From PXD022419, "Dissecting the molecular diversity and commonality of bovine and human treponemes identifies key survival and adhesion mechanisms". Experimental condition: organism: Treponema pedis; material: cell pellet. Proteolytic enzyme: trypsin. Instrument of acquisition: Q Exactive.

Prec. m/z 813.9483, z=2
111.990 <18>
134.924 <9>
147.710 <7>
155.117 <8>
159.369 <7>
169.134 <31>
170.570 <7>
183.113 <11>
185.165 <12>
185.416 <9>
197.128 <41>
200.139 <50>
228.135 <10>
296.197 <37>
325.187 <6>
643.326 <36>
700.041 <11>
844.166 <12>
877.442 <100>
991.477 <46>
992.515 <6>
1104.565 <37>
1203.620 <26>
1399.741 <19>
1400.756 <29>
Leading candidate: NLPVVINPHGGPWAR
Confidence: confident
Mods: none
Error: +1.8 ppm
Explained intensity: 80%
Bonds covered: 7 of 14
Protein: Peptidase S9 prolyl oligopeptidase active sitedomain-containing protein (TPE_2272, S6A4T1)
Marked peaks: int. PV-CO at 169.13; int. PV at 197.13; a2 at 200.14; b2 at 228.14; int. PVV at 296.20; b3 at 325.19; y6 at 643.33; y8 at 877.44; y9 at 991.48; y10 at 1104.57; y11 at 1203.62; y13 at 1399.74; y13 M+1 at 1400.76